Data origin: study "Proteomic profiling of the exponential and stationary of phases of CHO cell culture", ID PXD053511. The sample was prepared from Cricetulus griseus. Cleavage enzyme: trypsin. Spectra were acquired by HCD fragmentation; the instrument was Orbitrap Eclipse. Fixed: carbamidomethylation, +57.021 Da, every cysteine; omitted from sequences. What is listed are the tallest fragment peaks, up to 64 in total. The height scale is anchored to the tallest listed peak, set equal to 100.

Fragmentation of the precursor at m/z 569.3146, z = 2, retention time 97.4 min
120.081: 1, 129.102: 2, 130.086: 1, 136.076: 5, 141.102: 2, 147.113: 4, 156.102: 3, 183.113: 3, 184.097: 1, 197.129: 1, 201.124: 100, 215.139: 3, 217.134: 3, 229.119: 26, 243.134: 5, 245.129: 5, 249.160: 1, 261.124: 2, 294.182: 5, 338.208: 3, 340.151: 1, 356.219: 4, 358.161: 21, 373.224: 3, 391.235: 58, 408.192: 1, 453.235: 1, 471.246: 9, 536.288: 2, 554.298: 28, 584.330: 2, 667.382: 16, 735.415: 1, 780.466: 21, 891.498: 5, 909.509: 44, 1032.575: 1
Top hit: DIELLYPFK (confidence 99%)
Mods: none
Elemental formula: C56H84N10O15
Precursor mass error: +2.5 ppm
Share of listed intensity explained: 97%
Bonds covered: 7 of 8
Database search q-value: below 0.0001
Measured neutral mass: 1136.615 Da
Assigned peaks:
120.081 imm F
129.102 y1-18
130.086 y1-17
136.076 imm Y
147.113 y1
201.124 a2
215.139 int(IE-28)
217.134 int(PF-28)
229.119 b2
243.134 int(IE)
245.129 int(PF)
261.124 int(YP)
294.182 y2
338.208 int(IEL-18)
340.151 b3-18
356.219 int(IEL)
358.161 b3
373.224 y3-18
391.235 y3
408.192 int(YPF)
453.235 b4-18
471.246 b4
536.288 y4-18
554.298 y4
584.330 b5
667.382 y5
780.466 y6
891.498 y7-18
909.509 y7